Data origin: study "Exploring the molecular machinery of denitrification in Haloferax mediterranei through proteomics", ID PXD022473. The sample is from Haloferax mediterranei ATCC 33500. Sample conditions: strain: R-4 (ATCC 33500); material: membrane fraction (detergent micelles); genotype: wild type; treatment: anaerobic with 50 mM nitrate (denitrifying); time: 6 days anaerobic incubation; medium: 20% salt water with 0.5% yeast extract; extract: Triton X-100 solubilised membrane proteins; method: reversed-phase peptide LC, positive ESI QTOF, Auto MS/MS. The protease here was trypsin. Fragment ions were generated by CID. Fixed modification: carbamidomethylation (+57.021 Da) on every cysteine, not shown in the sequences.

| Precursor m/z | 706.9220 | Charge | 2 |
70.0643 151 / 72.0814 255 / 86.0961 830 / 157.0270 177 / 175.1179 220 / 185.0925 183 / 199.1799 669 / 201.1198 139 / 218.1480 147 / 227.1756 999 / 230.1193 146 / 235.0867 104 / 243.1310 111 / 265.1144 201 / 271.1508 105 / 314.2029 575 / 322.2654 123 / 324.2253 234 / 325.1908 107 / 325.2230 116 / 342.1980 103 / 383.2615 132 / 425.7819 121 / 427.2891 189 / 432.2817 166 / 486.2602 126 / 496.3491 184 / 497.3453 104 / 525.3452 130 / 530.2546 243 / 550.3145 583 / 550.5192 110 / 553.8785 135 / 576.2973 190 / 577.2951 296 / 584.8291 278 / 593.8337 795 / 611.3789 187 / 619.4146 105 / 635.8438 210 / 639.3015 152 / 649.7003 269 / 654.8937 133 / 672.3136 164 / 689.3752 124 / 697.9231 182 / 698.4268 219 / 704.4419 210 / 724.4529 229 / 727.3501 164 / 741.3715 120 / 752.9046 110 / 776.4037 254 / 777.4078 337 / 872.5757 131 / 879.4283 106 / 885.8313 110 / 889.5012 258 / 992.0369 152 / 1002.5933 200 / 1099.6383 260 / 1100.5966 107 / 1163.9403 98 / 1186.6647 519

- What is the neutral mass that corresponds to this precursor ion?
  The calculation (m/z − 1.00728) × 2 returns 1411.829 Da.

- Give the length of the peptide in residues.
  14 residues.

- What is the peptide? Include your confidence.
  LISPLISLGDSVAK - almost certain

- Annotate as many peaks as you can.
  [(70.0643, "imm. P"), (72.0814, "imm. V"), (86.0961, "imm. L/I"), (185.0925, "internal SP"), (199.1799, "a2"), (201.1198, "y2-NH3"), (218.1480, "y2"), (227.1756, "b2"), (314.2029, "b3"), (324.2253, "internal PLI"), (427.2891, "internal LISL"), (550.3145, "y11^2"), (576.2973, "y6"), (584.8291, "y12-H2O^2"), (593.8337, "y12^2"), (619.4146, "b6-H2O"), (689.3752, "y7"), (697.9231, "precursor-H2O^2"), (698.4268, "precursor-H2O^2 iso1"), (724.4529, "b7"), (776.4037, "y8"), (889.5012, "y9"), (1002.5933, "y10"), (1099.6383, "y11"), (1186.6647, "y12")]

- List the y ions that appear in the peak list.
  y2, y6, y7, y8, y9, y10, y11 and y12.